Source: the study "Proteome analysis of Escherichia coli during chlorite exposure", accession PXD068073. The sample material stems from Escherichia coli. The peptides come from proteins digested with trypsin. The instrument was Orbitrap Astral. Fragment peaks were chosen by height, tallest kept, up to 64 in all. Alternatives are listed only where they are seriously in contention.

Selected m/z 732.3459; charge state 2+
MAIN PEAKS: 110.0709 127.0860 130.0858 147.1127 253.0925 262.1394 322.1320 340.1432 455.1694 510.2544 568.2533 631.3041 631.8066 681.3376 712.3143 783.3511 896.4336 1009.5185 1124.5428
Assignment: AMHDIIASDTFDK [confident]
Modified residues: none; Explained intensity: 97%; Source protein: Periplasmic chaperone Spy (spy, Q8XDZ4); Position in protein: 86-98; Taxon: Escherichia coli; Precursor neutral mass: 1462.677 Da; Residues the ladder does not order: A1-M2, S8-D9, T10-F11
Fragment annotation: 147.1127 -> y1, 262.1394 -> y2, 510.2544 -> y4, 712.3143 -> y6, 783.3511 -> y7, 896.4336 -> y8, 1009.5185 -> y9, 1124.5428 -> y10, 631.3041 -> y11^2, 340.1432 -> b3, 455.1694 -> b4, 568.2533 -> b5, 681.3376 -> b6, 130.0858 -> y1-17, 322.1320 -> b3-18, 253.0925 -> internal HD, 110.0709 -> Imm-H, 631.8066 -> y11^2 isotope